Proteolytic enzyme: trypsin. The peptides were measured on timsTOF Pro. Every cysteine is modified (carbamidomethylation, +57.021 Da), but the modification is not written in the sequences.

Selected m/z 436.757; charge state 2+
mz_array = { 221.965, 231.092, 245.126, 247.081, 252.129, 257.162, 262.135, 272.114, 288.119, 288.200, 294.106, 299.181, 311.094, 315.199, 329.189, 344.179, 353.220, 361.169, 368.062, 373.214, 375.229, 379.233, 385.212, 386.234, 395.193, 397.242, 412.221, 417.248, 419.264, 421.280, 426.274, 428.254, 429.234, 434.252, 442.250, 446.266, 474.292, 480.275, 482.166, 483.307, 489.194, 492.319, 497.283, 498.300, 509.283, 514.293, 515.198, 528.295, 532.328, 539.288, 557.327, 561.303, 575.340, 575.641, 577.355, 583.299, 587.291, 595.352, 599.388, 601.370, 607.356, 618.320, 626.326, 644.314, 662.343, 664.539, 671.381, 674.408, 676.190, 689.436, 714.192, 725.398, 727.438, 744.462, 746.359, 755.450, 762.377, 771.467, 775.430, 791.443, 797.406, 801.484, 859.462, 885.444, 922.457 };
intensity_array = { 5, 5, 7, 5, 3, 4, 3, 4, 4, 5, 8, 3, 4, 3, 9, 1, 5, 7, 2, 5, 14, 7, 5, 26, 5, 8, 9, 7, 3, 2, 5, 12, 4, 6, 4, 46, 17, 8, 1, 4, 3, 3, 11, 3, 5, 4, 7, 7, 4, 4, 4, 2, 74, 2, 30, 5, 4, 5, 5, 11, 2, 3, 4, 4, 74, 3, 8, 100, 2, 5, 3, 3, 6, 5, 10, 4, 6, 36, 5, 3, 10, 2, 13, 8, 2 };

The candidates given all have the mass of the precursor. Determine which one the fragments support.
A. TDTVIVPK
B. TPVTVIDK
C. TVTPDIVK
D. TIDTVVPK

Answer: B

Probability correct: 99%
Annotated peaks: 262.135 y2 | 375.229 y3 | 474.292 y4 | 575.340 y5 | 674.408 y6 | 771.467 y7 | 386.234 y7++ | 498.300 b5 | 557.327 y5-H2O | 329.189 y6-NH3++ | 480.275 b5-H2O | 397.242 PVTV internal | 429.234 TVID internal